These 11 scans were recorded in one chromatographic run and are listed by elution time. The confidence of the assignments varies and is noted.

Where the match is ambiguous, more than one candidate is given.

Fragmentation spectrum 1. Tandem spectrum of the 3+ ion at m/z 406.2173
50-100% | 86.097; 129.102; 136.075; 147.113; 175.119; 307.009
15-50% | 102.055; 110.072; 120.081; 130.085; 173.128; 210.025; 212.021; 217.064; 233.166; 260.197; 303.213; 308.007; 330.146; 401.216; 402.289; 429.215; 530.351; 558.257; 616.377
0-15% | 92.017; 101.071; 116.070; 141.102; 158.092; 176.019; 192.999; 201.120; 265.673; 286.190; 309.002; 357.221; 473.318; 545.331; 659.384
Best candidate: M[Oxidation]S[Dehydrated]LVEEGAVKR
Confidence: 50%
Close rivals: M[Oxidation]SLVE[Dehydrated]EGAVKR, probability 40%
Localization is not certain.
Neutral mass: 1215.630 Da
Annotation under the best match: y1 (175.119), imm L/I (86.097), imm E (102.055), b4 (429.215), b5 (558.257), y2 (303.213), b3 (330.146), b2 (217.064), y1-NH3 (158.092), y6 (659.384), y5++ (265.673), y2-NH3 (286.190), y4 (473.318)

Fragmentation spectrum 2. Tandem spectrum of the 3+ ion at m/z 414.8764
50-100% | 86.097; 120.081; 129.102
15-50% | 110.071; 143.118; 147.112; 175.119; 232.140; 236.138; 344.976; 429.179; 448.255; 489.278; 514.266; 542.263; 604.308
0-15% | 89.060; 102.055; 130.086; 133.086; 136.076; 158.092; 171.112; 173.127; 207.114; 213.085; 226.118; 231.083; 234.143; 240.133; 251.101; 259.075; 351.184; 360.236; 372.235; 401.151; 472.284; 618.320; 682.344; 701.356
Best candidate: M[Oxidation]E[Dehydrated]IGLPDEKGR
Confidence: 90%
Mods: oxidation on M1 and dehydration on E2
Cleavages seen: 8 of 10
Taxon: Mus musculus
Neutral mass: 1241.607 Da
Annotation: imm L/I (86.097), y1 (175.119), b4 (429.179), b5 (542.263), a5 (514.266), y2 (232.140), y5 (604.308), y4-H2O++ (236.138), y4 (489.278), y3 (360.236), y6++ (351.184), b2 (259.075), y1-NH3 (158.092), imm E (102.055), y6 (701.356), a2 (231.083)

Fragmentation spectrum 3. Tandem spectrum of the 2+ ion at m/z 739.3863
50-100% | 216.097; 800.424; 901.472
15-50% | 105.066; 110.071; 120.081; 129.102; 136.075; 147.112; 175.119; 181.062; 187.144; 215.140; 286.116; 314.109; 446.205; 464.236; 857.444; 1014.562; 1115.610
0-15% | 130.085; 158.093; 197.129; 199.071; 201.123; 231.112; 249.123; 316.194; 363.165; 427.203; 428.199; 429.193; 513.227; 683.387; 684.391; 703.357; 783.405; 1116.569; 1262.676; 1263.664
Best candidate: SQFTITPGSE[Methyl]QIR
Confidence: 80%
Close rivals: anything else, probability 20%
Neutral mass: 1476.758 Da
Annotation: b2 (216.097), y7 (800.424), y8 (901.472), y1 (175.119), imm F (120.081), y10 (1115.610), y9 (1014.562), b4-H2O (446.205), TI-CO internal (187.144), TI internal (215.140), b3 (363.165), FT internal (249.123), b2-NH3 (199.071), FT-H2O internal (231.112), y11 (1262.676), y7-NH3 (783.405), PGSE[Methyl]Q internal (513.227), y1-NH3 (158.093), TI-H2O internal (197.129)

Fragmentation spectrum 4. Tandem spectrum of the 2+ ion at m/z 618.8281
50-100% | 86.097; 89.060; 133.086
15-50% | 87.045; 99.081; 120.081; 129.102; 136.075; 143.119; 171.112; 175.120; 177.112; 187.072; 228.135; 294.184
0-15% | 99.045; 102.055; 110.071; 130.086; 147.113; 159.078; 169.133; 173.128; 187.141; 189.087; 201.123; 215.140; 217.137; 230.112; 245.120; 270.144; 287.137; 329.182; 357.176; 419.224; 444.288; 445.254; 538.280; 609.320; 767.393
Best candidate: GLGEISAATE[Methyl]FK
Confidence: 90%
Mods: methylation on E10
Cleavages seen: 8 of 11
Neutral mass: 1235.642 Da
Annotation: imm L/I (86.097), a2 (143.119), imm F (120.081), y1-H2O (129.102), b2 (171.112), b3 (228.135), y2 (294.184), y7 (767.393), y1 (147.113), SAA internal (230.112), y1-NH3 (130.086), y4 (538.280), b4 (357.176), a4 (329.182), imm E (102.055), y3-H2O (419.224), y5 (609.320)

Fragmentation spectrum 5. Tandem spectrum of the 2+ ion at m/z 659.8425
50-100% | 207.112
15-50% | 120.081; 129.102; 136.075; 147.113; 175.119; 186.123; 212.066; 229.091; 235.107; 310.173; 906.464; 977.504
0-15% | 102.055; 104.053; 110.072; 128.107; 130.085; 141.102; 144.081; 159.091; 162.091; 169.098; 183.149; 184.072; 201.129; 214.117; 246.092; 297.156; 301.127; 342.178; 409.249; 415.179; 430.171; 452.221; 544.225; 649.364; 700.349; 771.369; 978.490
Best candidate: NNLAGAEE[Methyl]LFAR
Confidence: 35%
Close rivals: anything else, probability 65%
Neutral mass: 1317.670 Da
Annotation: imm F (120.081), b2 (229.091), y1 (175.119), y8 (906.464), y9 (977.504), b2-NH3 (212.066), b3 (342.178), b5-H2O (452.221), y5 (649.364), imm E (102.055)

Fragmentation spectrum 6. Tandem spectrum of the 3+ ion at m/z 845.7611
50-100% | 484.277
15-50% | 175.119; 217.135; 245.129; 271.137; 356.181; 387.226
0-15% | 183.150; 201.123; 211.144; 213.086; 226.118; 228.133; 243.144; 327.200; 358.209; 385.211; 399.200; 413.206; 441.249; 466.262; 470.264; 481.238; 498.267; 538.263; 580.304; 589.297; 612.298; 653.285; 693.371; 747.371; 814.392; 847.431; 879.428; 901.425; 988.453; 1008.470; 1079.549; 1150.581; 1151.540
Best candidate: GNVQVVIPFLTESYSSSQDPPE[Methyl]K
Confidence: 40%
Close rivals: anything else, probability 60%
Neutral mass: 2534.261 Da
Annotation: y4 (484.277), PF internal (245.129), y3 (387.226), PF-CO internal (217.135), b3 (271.137), VQ internal (228.133), y9 (988.453), IPF internal (358.209), b5-NH3 (481.238), y10 (1151.540), b6-NH3 (580.304), y8 (901.425), b4 (399.200), IP-CO internal (183.150), VQV internal (327.200), y4-H2O (466.262), y7 (814.392), DP internal (213.086), IP internal (211.144), a3 (243.144), b5 (498.267)

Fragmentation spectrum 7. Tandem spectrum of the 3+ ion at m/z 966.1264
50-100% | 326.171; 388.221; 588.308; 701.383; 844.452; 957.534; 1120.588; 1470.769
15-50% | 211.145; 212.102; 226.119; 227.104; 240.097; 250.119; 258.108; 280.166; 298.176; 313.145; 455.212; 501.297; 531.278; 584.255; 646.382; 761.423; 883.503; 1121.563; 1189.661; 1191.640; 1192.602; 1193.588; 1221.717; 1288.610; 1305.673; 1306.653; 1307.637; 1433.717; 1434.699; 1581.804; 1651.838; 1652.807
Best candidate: EQPLDEEM[Oxidation]KEAFQNAYLE[Methyl]LGGLGER
Confidence: 40%
Close rivals: anything else, probability 60%
Neutral mass: 2895.357 Da
Annotation: y6 (588.308), y10 (1120.588), y8 (844.452), y9 (957.534), y7 (701.383), PLD internal (326.171), y12 (1305.673), y11 (1191.640), b2-H2O (240.097), QP internal (226.119), b2 (258.108), y13 (1433.717), PL internal (211.145), y5 (531.278), y15 (1651.838), PLDEE internal (584.255), PLDE internal (455.212), b23-NH3++ (1288.610)

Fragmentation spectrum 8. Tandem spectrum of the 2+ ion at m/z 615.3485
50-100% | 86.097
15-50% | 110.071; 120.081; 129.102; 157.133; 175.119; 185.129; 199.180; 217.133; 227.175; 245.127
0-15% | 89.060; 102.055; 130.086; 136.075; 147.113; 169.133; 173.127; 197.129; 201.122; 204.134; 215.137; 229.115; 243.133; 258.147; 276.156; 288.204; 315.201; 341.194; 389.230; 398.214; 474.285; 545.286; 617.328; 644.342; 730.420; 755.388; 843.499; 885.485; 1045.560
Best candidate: LASDLLE[Methyl]WIR
Confidence: 90%
Mods: methylation on E7
Cleavages seen: 7 of 9
Neutral mass: 1228.682 Da
Annotation: imm L/I (86.097), y1 (175.119), a2 (157.133), b2 (185.129), LL internal (227.175), LL-CO internal (199.180), y5 (730.420), y4 (617.328), y6 (843.499), y8 (1045.560), y2 (288.204), y3 (474.285), DL-CO internal (201.122), DL internal (229.115)

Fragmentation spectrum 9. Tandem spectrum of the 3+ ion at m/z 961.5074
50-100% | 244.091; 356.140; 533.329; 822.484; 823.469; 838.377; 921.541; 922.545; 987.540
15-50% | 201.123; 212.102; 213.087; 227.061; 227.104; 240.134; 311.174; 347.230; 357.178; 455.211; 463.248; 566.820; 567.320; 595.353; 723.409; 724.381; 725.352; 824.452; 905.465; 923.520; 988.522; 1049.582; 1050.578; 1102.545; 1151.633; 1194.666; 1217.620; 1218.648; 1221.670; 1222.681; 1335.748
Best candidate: RPLIDQVVQ[Deamidated]TALSETQDPEEVSVTVK
Confidence: 75%
Close rivals: RPLIDQ[Deamidated]VVQTALSETQDPEEVSVTVK, probability 10%
Localization is not certain.
Neutral mass: 2881.500 Da
Annotation under the best match: y9 (987.540), b7 (822.484), b8 isotope (922.545), PEE internal (356.140), b8 (921.541), y5 (533.329), y10 (1102.545), b5 (595.353), b10-H2O++ (567.320), b9 (1050.578), y3 (347.230), b6 (723.409), PEEV internal (455.211), b11 (1222.681), b12 (1335.748), b10 (1151.633)

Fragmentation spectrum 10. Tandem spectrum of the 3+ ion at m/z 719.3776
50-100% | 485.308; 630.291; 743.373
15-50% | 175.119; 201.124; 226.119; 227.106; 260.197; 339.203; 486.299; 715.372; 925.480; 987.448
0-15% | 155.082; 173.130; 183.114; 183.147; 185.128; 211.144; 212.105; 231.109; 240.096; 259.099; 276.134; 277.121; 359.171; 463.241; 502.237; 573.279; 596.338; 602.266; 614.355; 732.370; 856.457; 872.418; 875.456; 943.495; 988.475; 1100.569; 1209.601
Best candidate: M[Oxidation]IT[Dehydrated]SAAGIISLLDEEEPQLK
Confidence: 50%
Close rivals: M[Oxidation]ITS[Dehydrated]AAGIISLLDEEEPQLK, probability 35%; anything else, probability 15%
Localization is not certain.
Taxon: Mus musculus
Neutral mass: 2155.111 Da
Annotation under the best match: b7 (630.291), b8 (743.373), y4 (485.308), PQ internal (226.119), y2 (260.197), b10-H2O (925.480), IS internal (201.124), PQL internal (339.203), y8 (987.448), b6 (573.279), b10 (943.495), IS-CO internal (173.130), IS-H2O internal (183.114), y5 (614.355), b9 (856.457), y5-H2O (596.338), b5 (502.237)

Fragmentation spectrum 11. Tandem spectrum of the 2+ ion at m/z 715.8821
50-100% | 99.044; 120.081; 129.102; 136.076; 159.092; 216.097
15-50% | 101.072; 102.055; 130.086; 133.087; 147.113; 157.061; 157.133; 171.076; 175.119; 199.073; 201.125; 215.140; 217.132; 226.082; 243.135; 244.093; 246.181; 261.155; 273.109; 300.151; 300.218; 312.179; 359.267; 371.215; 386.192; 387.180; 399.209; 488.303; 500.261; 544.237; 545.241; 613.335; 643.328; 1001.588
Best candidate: NEWGSLLE[Methyl]ELVK
Confidence: 75%
Close rivals: NEWGSLLEE[Methyl]LVK, probability 5%; anything else, probability 20%
Localization is not certain.
Taxon: Mus musculus
Neutral mass: 1429.750 Da
Annotation under the best match: imm W (159.092), y1-H2O (129.102), a2 (216.097), y1 (147.113), imm E (102.055), b2 (244.093), b2-H2O (226.082), y1-NH3 (130.086), LE[Methyl]E internal (386.192), y4 (488.303), y3 (359.267), y2 (246.181), y9 (1001.588)

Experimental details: Sample organism: Mus musculus. Sample details: strain: C57BL/6J; material: retina; extract: global proteome (no glycan enrichment). The digesting enzyme was trypsin. Acquisition details: instrument LTQ Orbitrap Velos, fragmentation HCD.